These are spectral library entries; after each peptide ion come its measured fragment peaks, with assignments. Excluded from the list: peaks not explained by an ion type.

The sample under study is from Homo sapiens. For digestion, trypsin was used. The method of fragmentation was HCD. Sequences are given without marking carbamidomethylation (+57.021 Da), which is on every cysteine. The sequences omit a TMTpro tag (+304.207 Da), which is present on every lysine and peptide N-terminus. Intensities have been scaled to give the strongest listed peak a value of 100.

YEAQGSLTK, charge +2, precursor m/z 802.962
136.076;10(imm(Y)) 305.216;61(cleaved tag) 440.285;51(a1) 451.321;97(y1)
468.279;87(b1) 552.368;76(y2) 569.326;19(y8^2) 597.321;100(b2)
640.364;13(a3) 665.452;41(y3) 668.359;80(b3) 752.484;33(y4)
768.420;20(a4) 791.497;6(y5-H2O) 793.956;13(p-H2O^2) 794.447;12(p-NH3^2)
796.415;70(b4) 809.506;80(y5) 853.434;39(b5) 912.480;11(a6)
920.540;18(y6-NH3) 922.462;13(b6-H2O) 937.566;25(y6) 940.471;66(b6)
1008.601;47(y7) 1025.560;13(a7) 1035.548;20(b7-H2O) 1053.551;33(b7)
1119.631;10(y8-H2O) 1137.646;27(y8) 1154.604;34(b8)
Certainty: 99%

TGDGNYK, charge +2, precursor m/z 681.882
305.217;45(cleaved tag) 406.265;44(b1) 451.322;60(y1) 463.285;24(b2)
578.314;100(b3) 614.388;40(y2) 672.871;28(p-H2O^2) 749.380;47(b5)
785.453;65(y4) 884.447;23(a6) 900.474;19(y5) 912.440;30(b6)
957.498;37(y6)
Certainty: 98%

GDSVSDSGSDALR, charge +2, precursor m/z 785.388
175.119;43(y1) 359.239;100(y3) 477.265;26(b2) 564.299;18(b3)
663.367;19(b4) 705.351;90(y7) 865.427;16(b6) 1093.514;44(y11)
1211.522;20(b10)
Certainty: 99%

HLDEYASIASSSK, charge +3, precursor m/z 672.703
110.071;8(imm(H)) 136.076;25(imm(Y)) 159.076;5(internal AS) 173.128;6(internal SI-CO)
201.124;4(internal SI) 221.641;4(b1^2) 245.076;3(internal DE) 278.183;5(b2^2)
305.216;7(cleaved tag) 335.697;49(b3^2) 391.213;2(b4-H2O^2) 400.218;100(b4^2)
408.140;2(internal DEY) 414.280;4(a1) 442.275;24(b1) 451.322;20(y1)
472.744;5(b5-H2O^2) 481.750;54(b5^2) 508.262;4(b6-H2O^2) 517.268;27(b6^2)
527.366;2(a2) 538.353;25(y2) 551.779;63(b7-H2O^2) 555.359;11(b2)
560.784;15(b7^2) 625.385;21(y3) 670.386;17(b3) 694.407;3(y4-H2O)
712.418;41(y4) 765.443;3(y5-H2O) 771.432;4(a4) 783.454;32(y5)
799.428;28(b4) 896.539;3(y6) 934.497;3(a5) 962.491;9(b5)
983.570;4(y7) 1033.528;7(b6) 1102.550;13(b7-H2O) 1120.559;5(b7)
Certainty: 99%

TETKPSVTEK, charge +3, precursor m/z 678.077
305.216;39(cleaved tag) 406.264;19(b1) 451.322;52(y1) 534.832;34(b4^2)
535.306;15(b2) 580.364;20(y2) 626.876;13(b6^2) 636.353;20(b3)
663.402;8(y3-H2O) 676.410;10(b7^2) 681.411;46(y3) 698.938;8(y7^2)
726.933;9(b8^2) 749.461;8(y8^2) 780.479;12(y4) 791.452;12(b9^2)
813.984;7(y9^2) 867.512;11(y5) 946.555;11(y6-H2O) 964.564;100(y6)
1068.656;14(b4)
Certainty: 99%